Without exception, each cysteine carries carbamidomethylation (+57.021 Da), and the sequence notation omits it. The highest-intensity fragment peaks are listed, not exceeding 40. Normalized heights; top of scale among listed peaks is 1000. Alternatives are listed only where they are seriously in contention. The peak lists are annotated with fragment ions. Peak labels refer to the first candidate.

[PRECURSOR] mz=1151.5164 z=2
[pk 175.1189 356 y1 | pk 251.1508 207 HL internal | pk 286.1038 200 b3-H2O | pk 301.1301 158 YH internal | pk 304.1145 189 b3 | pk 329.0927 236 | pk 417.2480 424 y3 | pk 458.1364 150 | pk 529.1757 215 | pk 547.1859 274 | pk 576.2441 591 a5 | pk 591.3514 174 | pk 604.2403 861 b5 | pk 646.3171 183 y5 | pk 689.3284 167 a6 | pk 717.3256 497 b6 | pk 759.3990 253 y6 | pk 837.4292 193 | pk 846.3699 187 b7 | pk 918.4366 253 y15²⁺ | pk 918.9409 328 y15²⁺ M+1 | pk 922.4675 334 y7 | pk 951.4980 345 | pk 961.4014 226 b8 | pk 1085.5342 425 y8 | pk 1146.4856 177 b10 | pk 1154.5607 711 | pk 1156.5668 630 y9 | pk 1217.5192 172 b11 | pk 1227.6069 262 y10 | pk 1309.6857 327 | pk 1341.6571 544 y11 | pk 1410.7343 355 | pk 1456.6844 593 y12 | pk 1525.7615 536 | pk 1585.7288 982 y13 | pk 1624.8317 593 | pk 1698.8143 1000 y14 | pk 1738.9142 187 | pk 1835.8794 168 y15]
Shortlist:
1. SSEYHLEDNAAYYLNDLER (0.99)
Modifications: none; Intensity explained: 71%; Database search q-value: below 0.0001; Precursor neutral mass: 2301.018 Da; Stretches of unproven order: S1-E3, N15-D16, L17-E18

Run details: Organism(s): Homo sapiens. The sample: material: retinal pigment epithelium, organelle-enriched fraction; clinical group: no AMD (Minnesota Grading System stage 1). The peptides result from digestion with trypsin. Instrument for these spectra: Orbitrap Fusion Lumos.